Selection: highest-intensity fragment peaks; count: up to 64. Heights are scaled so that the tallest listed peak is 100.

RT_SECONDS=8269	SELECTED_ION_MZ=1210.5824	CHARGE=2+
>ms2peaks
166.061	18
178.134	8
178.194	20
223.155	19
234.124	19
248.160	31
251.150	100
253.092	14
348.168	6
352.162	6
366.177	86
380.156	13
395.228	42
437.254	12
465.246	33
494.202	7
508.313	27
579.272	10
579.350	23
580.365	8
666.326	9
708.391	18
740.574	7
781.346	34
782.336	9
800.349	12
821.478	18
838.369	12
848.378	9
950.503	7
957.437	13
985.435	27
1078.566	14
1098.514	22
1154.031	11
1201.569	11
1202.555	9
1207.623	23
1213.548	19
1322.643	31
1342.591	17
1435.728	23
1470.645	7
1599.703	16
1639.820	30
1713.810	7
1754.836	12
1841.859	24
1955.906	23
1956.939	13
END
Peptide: LHDVNSDGFLDEQELEALFTK 99%
Mods: none | Calculated monoisotopic mass: 2419.1543 Da | Mass error: -1.7 ppm | Bond coverage: 18 of 20 | From protein: Nucleobindin-2 (NUCB2, P80303) | Taxon: Homo sapiens | Precursor neutral mass: 2419.150 Da
Marked peaks:
223.16 a2
248.16 y2
251.15 b2
253.09 int. HD
348.17 b3-H2O
352.16 int. HDV
366.18 b3
395.23 y3
465.25 b4
508.31 y4
579.35 y5
666.33 b6
708.39 y6
781.35 b7
800.35 b14++
821.48 y7
838.37 b8
848.38 b15-NH3++
957.44 a9
985.44 b9
1098.51 b10
1154.03 y20++
1201.57 precursor-H2O++
1207.62 y10
1213.55 b11
1322.64 y11
1342.59 b12
1435.73 y12
1470.65 b13
1599.70 b14
1639.82 y14
1754.84 y15
1955.91 y17

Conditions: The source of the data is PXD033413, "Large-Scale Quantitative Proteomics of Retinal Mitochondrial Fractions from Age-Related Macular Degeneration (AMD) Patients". Biological source: Homo sapiens. Experimental condition: material: retinal pigment epithelium, organelle-enriched fraction; clinical group: no AMD (Minnesota Grading System stage 1). Protein cleavage by trypsin. Run on Orbitrap Fusion Lumos.